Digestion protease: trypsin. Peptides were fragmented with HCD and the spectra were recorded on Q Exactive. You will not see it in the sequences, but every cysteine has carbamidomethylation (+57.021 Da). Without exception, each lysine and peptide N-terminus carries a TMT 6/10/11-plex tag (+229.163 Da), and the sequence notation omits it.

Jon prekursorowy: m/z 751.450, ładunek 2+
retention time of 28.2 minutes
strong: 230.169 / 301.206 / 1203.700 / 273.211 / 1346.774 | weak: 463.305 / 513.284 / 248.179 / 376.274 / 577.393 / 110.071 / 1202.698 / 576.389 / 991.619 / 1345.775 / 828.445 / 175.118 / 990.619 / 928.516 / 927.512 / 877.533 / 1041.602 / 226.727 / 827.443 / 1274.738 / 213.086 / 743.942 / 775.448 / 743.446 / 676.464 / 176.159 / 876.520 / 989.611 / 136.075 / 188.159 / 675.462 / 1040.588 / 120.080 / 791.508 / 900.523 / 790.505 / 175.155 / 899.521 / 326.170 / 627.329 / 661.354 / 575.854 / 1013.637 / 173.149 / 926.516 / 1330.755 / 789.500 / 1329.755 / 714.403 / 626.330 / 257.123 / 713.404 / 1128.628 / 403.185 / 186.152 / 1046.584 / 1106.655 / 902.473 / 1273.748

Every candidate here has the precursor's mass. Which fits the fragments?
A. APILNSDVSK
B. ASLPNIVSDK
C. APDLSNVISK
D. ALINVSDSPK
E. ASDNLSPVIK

Candidate C: APDLSNVISK.

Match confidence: very high
Peaks accounted for: 230.169 intact tag; 273.211 a1; 301.206 b1; 326.170 int. PDL; 376.274 y1; 463.305 y2; 513.284 b3; 576.389 y3; 675.462 y4; 713.404 b5; 789.500 y5; 827.443 b6; 926.516 b7; 989.611 y7